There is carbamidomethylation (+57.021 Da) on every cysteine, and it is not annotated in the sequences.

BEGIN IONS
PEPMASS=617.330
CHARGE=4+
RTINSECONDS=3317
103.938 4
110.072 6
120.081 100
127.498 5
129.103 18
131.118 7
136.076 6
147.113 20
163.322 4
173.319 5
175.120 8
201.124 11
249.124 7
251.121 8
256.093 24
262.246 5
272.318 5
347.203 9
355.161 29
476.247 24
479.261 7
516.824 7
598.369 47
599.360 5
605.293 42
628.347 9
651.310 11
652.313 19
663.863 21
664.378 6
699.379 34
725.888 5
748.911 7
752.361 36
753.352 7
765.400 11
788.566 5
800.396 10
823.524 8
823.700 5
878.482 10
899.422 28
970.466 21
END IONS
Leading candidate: IRTVQPKPDYGAAVAFFEETAR
Estimated confidence: probable
Modified residues: none | Elemental formula: C112H172N30O33 | Backbone bonds with an ion: 12 of 21 | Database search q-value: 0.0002 | Protein match: Aminoacylase-1 (ACY1, Q03154) | Residues: 22-43 | Species: Homo sapiens
Fragment assignments:
175.120: y1
347.203: y3
476.247: y4
605.293: y5
752.361: y6
899.422: y7
970.466: y8
598.369: b5
823.524: b7
628.347: b11^2
663.863: b12^2
699.379: b13^2
748.911: b14^2
201.124: internal TV
120.081: imm(F)
136.076: imm(Y)

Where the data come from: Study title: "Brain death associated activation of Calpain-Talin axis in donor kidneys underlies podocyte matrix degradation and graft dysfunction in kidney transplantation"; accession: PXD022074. The material is from Homo sapiens. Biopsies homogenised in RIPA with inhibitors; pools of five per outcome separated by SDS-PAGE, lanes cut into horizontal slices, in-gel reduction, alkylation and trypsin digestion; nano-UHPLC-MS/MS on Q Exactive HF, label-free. Sample conditions: run type: fraction series; material: kidney cortex biopsy, pooled; fraction: gel slice 15. Digestion was done with trypsin. Tandem mass spectra were obtained on Q Exactive HF.